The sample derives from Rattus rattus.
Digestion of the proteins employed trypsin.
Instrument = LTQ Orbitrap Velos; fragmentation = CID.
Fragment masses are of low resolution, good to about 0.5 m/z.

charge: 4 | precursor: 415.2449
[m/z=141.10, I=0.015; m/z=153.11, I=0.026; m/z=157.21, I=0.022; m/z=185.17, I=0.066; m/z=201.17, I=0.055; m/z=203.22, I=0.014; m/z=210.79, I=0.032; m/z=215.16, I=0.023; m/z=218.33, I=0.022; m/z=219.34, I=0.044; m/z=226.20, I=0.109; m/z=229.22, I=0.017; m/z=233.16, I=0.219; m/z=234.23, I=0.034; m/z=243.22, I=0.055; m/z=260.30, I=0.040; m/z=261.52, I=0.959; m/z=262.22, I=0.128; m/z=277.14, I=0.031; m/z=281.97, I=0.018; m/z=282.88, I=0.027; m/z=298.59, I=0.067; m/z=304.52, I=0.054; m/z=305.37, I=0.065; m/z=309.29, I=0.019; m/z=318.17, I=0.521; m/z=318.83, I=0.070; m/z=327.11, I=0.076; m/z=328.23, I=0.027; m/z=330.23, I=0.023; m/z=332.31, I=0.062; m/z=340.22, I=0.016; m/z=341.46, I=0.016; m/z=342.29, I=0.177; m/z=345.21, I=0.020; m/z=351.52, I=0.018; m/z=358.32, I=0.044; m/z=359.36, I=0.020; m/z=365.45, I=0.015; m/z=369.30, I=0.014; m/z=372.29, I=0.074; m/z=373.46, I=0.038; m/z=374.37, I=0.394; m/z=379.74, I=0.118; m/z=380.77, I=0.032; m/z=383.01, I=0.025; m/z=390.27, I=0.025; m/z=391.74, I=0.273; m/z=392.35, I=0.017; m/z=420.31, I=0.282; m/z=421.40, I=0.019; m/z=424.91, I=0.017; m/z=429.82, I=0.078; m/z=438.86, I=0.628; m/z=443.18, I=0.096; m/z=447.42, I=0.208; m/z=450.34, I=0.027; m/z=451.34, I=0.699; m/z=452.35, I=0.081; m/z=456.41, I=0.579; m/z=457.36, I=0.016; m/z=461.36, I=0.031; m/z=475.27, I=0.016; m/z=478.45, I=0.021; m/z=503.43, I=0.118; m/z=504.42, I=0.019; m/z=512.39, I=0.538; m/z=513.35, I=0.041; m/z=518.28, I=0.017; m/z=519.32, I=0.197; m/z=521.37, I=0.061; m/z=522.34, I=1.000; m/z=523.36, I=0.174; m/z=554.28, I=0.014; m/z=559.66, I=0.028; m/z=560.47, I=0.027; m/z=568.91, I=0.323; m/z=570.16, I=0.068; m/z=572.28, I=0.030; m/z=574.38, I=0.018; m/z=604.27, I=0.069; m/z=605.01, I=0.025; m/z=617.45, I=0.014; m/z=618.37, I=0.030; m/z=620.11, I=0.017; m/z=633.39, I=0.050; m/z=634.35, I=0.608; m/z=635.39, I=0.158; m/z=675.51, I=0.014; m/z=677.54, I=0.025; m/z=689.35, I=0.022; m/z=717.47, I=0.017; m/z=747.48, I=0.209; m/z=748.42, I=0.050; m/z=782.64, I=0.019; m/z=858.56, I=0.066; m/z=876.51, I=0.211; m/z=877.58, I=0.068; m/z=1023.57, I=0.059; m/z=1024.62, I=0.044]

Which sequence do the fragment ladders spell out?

Precursor (4+) at m/z 415.2449: neutral mass 1656.950 Da.

For the b series, read from the N-terminus and start from a proton (1.007):
b1 420.31: +419.30 = D with the terminal +304.21
b2 519.32: +99.01 = V
b3 634.35: +115.03 = D
b4 747.48: +113.13 = L/I
b5 876.51: +129.03 = E
b6 1023.57: +147.06 = F
The whole peptide (MH+ - H2O) lies 616.38 above the last b ion, matching an unread stretch

The steps fix (itraq8)-DVDLEF(616.38 Da), where a mass stands for residues that they leave open. Mass does not tell L from I, so L stands for either.

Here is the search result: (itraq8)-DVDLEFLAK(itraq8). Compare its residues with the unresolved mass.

Gap 616.38 -> LAK(itraq8) (616.422)
Whole peptide: calculated 1656.955 Da, measured 1656.950.

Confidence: very high
Annotation: 451.34 (y1) | 226.20 (y1++) | 522.34 (y2) | 391.74 (y4++) | 456.41 (y5++) | 420.31 (b1) | 519.32 (b2) | 634.35 (b3) | 747.48 (b4) | 374.37 (b4++) | 876.51 (b5) | 438.86 (b5++) | 1023.57 (b6) | 512.39 (b6++) | 568.91 (b7++) | 447.42 (y5-H2O++) | 503.43 (b6-H2O++) | 421.40 (b1 isotope) | 452.35 (y1 isotope) | 523.36 (y2 isotope) | 748.42 (b4 isotope) | 877.58 (b5 isotope)